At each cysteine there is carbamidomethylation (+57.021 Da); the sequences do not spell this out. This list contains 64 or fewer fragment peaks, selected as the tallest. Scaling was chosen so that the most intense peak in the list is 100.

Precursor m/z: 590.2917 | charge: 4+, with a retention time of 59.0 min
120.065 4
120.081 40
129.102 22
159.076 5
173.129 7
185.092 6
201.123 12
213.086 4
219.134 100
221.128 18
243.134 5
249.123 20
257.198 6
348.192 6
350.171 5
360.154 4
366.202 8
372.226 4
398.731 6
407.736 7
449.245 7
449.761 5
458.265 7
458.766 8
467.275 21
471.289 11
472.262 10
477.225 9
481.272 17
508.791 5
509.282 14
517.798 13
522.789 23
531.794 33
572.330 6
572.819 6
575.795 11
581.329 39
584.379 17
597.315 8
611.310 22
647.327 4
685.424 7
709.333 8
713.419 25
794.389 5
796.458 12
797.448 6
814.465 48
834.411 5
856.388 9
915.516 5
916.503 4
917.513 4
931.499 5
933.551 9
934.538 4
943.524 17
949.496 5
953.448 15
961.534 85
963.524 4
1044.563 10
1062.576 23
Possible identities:
1) KNVLGHMQQGGAPSPFDRNFGT: 90%
Molecular formula: C102H156N32O31S
Theoretical neutral mass: 2357.1335 Da
Error: +1.8 ppm
Intensity explained: 14%
Species: Homo sapiens
Observed mass: 2357.138 Da
Residues the ladder does not order: K1-G11, P13-S14, D17-G21
Assigned peaks:
120.065 4 y1
120.081 40 Imm-F
129.102 22 unassigned
159.076 5 y2-H2O
173.129 7 unassigned
185.092 6 unassigned
201.123 12 unassigned
213.086 4 unassigned
219.134 100 unassigned
221.128 18 unassigned
243.134 5 unassigned
249.123 20 unassigned
257.198 6 unassigned
348.192 6 unassigned
350.171 5 unassigned
360.154 4 unassigned
366.202 8 unassigned
372.226 4 unassigned
398.731 6 unassigned
407.736 7 unassigned
449.245 7 unassigned
449.761 5 unassigned
458.265 7 unassigned
458.766 8 unassigned
467.275 21 unassigned
471.289 11 unassigned
472.262 10 unassigned
477.225 9 y8++
481.272 17 unassigned
508.791 5 unassigned
509.282 14 unassigned
517.798 13 unassigned
522.789 23 unassigned
531.794 33 unassigned
572.330 6 unassigned
572.819 6 unassigned
575.795 11 b11++
581.329 39 unassigned
584.379 17 unassigned
597.315 8 unassigned
611.310 22 b12++
647.327 4 unassigned
685.424 7 unassigned
709.333 8 y6
713.419 25 unassigned
794.389 5 unassigned
796.458 12 unassigned
797.448 6 unassigned
814.465 48 unassigned
834.411 5 unassigned
856.388 9 y7
915.516 5 unassigned
916.503 4 unassigned
917.513 4 unassigned
931.499 5 unassigned
933.551 9 unassigned
934.538 4 unassigned
943.524 17 unassigned
949.496 5 unassigned
953.448 15 y8
961.534 85 unassigned
963.524 4 unassigned
1044.563 10 unassigned
1062.576 23 unassigned
Probable co-eluting peptide: KKDVLETFTV, charge 2, m/z 590.34; its peaks: y2 219.13, b2 257.20, y3 366.20, b3 372.23, b4 471.29, b5 584.38, b6 713.42, b7 814.47, b8 961.53, b9 1062.58

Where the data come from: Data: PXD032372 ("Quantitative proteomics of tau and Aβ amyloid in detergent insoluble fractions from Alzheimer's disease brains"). organism=Homo sapiens. Sarkosyl-insoluble pellets from frontal cortex of Alzheimer's disease brains were analysed by quantitative proteomics to measure amyloid-beta and tau peptides and their modifications. All runs are from AD brains; there is no control group. Recorded for this sample: material: frontal cortex; clinical group: Alzheimer's disease. Digestion was done with Lys-N. Fragmentation by HCD; spectra measured on Orbitrap Eclipse.